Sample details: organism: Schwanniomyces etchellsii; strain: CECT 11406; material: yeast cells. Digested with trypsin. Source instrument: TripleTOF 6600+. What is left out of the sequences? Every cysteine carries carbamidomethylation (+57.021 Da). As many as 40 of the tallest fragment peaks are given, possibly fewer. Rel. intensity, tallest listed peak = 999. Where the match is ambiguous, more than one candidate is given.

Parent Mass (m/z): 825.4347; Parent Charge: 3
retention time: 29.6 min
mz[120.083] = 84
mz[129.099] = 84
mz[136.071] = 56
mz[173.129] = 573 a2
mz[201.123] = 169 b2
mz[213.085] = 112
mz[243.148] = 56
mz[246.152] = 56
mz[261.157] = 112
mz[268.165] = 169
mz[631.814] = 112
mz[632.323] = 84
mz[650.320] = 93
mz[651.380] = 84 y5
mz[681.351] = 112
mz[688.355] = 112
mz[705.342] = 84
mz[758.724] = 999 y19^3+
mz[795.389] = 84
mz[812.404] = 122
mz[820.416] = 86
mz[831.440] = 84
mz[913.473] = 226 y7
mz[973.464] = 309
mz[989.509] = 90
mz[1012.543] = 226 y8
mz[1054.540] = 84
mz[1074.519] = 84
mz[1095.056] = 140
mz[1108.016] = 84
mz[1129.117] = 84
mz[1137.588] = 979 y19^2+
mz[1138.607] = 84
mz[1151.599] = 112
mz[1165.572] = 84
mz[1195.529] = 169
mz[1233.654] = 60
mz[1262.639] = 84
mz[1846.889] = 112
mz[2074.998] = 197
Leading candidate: TVPDIDSHKLDQLVFDYVNKK
Estimated confidence: 60%
Observed mass: 2473.282 Da